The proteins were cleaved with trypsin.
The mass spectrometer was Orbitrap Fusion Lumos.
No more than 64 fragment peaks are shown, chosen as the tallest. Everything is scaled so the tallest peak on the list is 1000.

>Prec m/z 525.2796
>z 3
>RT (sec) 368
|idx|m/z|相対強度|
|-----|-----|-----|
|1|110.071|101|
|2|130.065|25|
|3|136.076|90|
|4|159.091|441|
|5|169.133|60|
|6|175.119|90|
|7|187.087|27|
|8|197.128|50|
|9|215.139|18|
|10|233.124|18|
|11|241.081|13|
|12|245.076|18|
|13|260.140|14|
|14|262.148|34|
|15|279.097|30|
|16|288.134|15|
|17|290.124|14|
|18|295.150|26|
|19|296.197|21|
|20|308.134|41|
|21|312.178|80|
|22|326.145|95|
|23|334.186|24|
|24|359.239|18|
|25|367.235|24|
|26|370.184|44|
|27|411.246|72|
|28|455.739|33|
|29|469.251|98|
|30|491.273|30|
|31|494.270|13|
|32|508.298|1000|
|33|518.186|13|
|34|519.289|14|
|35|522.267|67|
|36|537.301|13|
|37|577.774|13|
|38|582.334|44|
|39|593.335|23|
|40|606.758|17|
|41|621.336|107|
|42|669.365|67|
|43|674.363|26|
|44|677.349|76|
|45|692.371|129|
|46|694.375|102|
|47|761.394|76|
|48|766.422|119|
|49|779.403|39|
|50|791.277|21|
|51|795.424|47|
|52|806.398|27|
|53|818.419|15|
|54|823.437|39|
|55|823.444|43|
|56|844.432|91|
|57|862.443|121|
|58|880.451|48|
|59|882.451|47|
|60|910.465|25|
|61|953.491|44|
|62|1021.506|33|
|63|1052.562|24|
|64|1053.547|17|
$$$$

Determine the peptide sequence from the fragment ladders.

Precursor m/z 525.2796, charge 3+, neutral mass 1572.817 Da.

y series (read from the C-terminus; start 19.018, water plus a proton):
y1 175.119: +156.101 = R
y2 312.178: +137.059 = H
y3 411.246: +99.068 = V
y4 508.298: +97.052 = P
y5 694.375: +186.077 = W
y6 795.424: +101.049 = T
y7 882.451: +87.027 = S
y8 953.491: +71.040 = A
y9 1052.562: +99.071 = V
Gap between the last y ion and the whole peptide (MH+): 521.26 = an unread stretch

Start at 1.007 (a proton) and follow the b series from the N-terminus:
b? 326.145: +325.138 = an unread stretch
b? 522.267: +196.122 = possibly P + V
b? 621.336: +99.069 = V
b? 692.371: +71.035 = A
b? 779.403: +87.032 = S
b? 880.451: +101.048 = T

Sequence with mass gaps: <325.138><196.122>VASTWPVHR.

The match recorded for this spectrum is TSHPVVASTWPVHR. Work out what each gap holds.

- TSH: calculated 325.139, observed 325.138
- PV: calculated 196.121, observed 196.122
Calculated mass 1572.816 Da; observed 1572.817 Da.

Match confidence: 99%
Ion assignments:
mz,ion
508.298,y4
159.091,Imm-W
692.371,b7
862.443,b9-H2O
621.336,b6
694.375,y5
110.071,Imm-H
326.145,b3
175.119,y1
312.178,y2
677.349,y5-NH3
761.394,b8-H2O
411.246,y3
522.267,b5
169.133,int. PV-CO
197.128,int. PV
880.451,b9
882.451,y7
795.424,y6
953.491,y8
308.134,b3-H2O
779.403,b8
491.273,y4-NH3
674.363,b7-H2O
295.150,y2-NH3
367.235,int. PVVA
334.186,int. HPV
1052.562,y9
296.197,int. PVV
288.134,int. TW
260.140,int. TW-CO
494.270,a5